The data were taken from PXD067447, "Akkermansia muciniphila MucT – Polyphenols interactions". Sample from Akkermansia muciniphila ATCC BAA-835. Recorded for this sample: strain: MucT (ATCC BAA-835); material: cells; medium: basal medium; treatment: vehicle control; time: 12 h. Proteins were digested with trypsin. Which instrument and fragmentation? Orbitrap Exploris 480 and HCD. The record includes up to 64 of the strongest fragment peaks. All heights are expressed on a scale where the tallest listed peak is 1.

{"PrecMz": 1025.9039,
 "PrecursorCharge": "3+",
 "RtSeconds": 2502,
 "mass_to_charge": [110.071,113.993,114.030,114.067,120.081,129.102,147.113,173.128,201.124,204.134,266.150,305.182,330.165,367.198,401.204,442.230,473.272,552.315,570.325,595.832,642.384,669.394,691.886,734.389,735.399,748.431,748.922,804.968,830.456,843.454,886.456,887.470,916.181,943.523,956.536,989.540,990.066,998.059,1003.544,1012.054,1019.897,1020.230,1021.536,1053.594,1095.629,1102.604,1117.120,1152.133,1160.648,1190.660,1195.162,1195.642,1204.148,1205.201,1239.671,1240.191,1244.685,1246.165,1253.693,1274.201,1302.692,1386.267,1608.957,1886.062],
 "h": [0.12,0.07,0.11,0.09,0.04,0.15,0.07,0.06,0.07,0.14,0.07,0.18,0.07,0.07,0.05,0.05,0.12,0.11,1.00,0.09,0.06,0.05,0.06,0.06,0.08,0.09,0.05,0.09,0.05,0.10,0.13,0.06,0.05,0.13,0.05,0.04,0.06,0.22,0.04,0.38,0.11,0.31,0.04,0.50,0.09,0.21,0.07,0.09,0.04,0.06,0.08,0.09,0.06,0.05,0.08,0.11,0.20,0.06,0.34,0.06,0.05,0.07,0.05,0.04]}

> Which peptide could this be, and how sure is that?
- SLEAKLEDIRNLLIYNHPISSVPPATGK: 99%

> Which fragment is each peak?
y(6) (570.33), y(11) (1053.59), b(17)++ (1012.05), b(22)++ (1253.69), precursor-NH3+++ (1020.23), b(22)-H2O++ (1244.69), y(3) (305.18), y(1)-H2O (129.10), y(2) (204.13), b(8) (886.46), b(16)++ (943.52), immonium H (110.07), y(5) (473.27), precursor-H2O+++ (1019.90), y(6)-H2O (552.32), y(9) (843.45), b(20)-NH3++ (1152.13), b(13)++ (748.43), b(14)++ (804.97), b(21)-NH3++ (1195.64), y(20)++ (1095.63), y(12)++ (595.83), b(21)-H2O++ (1195.16), b(19)++ (1117.12), internal-PPAT (367.20), b(2) (201.12), y(1) (147.11), b(25)++ (1386.27), b(3) (330.17), internal-PPA (266.15), a(2) (173.13), y(23)++ (1274.20), y(14)++ (734.39), b(21)++ (1204.15), y(12) (1190.66), b(6) (642.38), b(12)++ (691.89), b(4) (401.20), b(14) (1608.96), y(7) (669.39), y(10) (956.54), y(25)+++ (916.18), b(16) (1886.06), b(20)++ (1160.65), b(17)-NH3++ (1003.54)